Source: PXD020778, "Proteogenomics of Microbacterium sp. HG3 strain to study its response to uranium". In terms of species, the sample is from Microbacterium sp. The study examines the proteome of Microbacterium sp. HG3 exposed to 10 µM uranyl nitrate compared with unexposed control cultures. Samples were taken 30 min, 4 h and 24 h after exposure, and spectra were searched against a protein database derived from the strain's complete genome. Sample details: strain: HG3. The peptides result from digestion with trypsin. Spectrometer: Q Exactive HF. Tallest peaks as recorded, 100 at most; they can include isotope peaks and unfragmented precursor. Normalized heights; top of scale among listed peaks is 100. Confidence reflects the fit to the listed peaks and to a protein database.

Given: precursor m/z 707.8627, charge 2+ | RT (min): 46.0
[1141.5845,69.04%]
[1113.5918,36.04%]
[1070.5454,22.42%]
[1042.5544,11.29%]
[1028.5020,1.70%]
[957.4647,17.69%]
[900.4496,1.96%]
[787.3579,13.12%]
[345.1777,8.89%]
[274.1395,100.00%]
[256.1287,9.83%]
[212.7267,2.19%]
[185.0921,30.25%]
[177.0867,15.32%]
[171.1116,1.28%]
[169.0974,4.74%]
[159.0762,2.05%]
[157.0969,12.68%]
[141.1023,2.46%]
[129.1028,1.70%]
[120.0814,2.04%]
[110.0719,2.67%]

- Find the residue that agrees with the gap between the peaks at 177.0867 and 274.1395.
  The gap comes to 97.0528. The residue that fits is proline (P), residue mass 97.0528.

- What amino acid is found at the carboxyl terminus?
  Alanine, i.e. A.

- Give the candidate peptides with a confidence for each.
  {"GTVREEDLGLAPSA": 0.99}

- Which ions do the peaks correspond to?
  141.1023  internal-AP-CO
157.0969  internal-PS-CO
159.0762  b2
169.0974  internal-AP
171.1116  internal-LG
177.0867  y2
185.0921  internal-PS
256.1287  y3-H2O
274.1395  y3
345.1777  y4
787.3579  b7
900.4496  b8
957.4647  b9
1042.5544  a10
1070.5454  b10
1113.5918  a11
1141.5845  b11

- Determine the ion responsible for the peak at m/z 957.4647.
  m/z 957.4647 is due to b9, that is, the first 9 residues (GTVREEDLG), charge 1+.

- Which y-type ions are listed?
  y2, y3 and y4.